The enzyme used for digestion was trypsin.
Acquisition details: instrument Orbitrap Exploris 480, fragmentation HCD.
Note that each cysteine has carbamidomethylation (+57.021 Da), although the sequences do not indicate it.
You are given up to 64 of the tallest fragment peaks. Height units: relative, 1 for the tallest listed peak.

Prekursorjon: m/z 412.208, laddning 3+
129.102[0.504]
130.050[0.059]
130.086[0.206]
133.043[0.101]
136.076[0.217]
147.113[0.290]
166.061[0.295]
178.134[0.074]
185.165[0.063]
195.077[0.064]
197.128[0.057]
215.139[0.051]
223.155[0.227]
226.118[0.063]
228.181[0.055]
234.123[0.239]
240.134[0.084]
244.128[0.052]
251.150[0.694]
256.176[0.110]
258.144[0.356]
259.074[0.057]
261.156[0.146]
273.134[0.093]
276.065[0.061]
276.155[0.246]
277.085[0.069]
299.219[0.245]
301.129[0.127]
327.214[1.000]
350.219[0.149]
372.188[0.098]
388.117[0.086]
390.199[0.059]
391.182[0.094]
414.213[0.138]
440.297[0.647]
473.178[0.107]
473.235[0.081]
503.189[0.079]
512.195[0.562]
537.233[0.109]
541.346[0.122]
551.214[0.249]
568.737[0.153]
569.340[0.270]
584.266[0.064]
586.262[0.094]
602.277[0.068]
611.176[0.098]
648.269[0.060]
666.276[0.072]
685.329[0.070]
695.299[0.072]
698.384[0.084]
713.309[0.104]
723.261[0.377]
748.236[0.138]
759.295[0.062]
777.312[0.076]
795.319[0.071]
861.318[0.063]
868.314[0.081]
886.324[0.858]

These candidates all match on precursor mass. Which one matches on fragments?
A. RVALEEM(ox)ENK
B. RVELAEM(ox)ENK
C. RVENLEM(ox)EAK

A, RVALEEM(ox)ENK.

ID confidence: high, 99%
Annotation: y1 +K (147.113), y2 +N (261.156), y3 +E (390.199), y4 +M(ox) (537.233), y5 +E (666.276), y6 +E (795.319), b2 +RV (256.176), b3 +A (327.214), b4 +L (440.297), b5 +E (569.340), b6 +E (698.384), y1-H2O (129.102), y1-NH3 (130.086), y2-NH3 (244.128), y3-H2O (372.188), y4-CH4SO (473.235), y5-CH4SO (602.277), y5-H2O (648.269), y6-H2O (777.312), a2 (228.181), a3 (299.219), a5 (541.346)